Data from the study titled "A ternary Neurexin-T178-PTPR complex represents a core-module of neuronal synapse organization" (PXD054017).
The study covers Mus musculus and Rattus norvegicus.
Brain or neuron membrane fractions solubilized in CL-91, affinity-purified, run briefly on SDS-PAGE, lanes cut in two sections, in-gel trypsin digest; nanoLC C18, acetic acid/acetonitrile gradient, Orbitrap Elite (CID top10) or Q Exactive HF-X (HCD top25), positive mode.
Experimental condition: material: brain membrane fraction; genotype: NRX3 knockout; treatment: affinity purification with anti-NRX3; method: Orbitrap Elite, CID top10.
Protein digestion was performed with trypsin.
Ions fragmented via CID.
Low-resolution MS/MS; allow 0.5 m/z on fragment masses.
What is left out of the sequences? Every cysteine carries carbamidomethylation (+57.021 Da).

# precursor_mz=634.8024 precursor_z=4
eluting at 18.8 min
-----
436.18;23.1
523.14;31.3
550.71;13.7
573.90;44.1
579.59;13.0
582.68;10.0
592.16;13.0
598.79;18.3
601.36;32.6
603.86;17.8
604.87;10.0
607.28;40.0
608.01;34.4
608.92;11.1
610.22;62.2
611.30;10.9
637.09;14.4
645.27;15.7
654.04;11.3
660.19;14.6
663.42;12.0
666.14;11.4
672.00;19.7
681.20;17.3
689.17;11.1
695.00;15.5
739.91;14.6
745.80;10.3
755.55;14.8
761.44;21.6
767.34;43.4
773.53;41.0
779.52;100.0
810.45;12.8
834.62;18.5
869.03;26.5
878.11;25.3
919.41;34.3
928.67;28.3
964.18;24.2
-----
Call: AETGNTAKPARPPSDSSSTASSSSSR [0.99]
Mods: none; Precursor mass error: +0.3 ppm; Explained intensity: 50%; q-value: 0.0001; Source protein: Neuron navigator 3 (Nav3, Q80TN7); Order not shown by the fragments: A1-E2, G4-A7, K8-S17, S23-R26
Annotation:
436.18,y4
523.14,y5
592.16,y6-H2O
610.22,y6
611.30,y6 iso1
645.27,b7
672.00,y14^2+ or b21^3+
681.20,y7
745.80,y23^3+
773.53,b8 or y24-H2O^3+
779.52,y24^3+
834.62,b17^2+
878.11,b18^2+
919.41,b19-H2O^2+
928.67,b19^2+
964.18,b20^2+